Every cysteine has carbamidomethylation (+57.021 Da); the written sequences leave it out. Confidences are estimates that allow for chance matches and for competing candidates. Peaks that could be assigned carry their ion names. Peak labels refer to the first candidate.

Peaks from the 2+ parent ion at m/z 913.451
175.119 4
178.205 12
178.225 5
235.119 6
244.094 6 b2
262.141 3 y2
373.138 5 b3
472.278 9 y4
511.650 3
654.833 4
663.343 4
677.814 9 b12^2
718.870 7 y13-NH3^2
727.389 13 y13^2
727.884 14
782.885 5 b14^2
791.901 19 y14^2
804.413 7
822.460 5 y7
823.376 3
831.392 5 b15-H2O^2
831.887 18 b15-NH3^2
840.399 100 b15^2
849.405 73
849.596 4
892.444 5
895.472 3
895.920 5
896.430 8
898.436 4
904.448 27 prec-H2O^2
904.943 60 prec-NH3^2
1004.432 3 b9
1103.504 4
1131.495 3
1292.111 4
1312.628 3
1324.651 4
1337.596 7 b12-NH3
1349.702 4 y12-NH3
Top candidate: NEESPFSGRGHRPLDK (85%)
Modified residues: none
Chemical formula: C77H120N26O26
Explained intensity: 63%
Bonds covered: 6 of 15
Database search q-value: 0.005
Source protein: Fibrinogen beta chain (FGB, F6UZ87)
Order taken from the database: N1-E2, S4-R9, G10-R12, P13-L14

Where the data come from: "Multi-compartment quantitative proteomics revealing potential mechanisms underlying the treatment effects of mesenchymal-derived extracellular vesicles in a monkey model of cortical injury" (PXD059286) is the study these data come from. Source organism: Macaca mulatta. Sample conditions: material: depleted plasma; health: cortical injury of primary motor cortex; time: 14 days after injury (before second infusion). The proteins had been digested by trypsin. How were the spectra acquired? On Orbitrap Fusion Lumos, using HCD.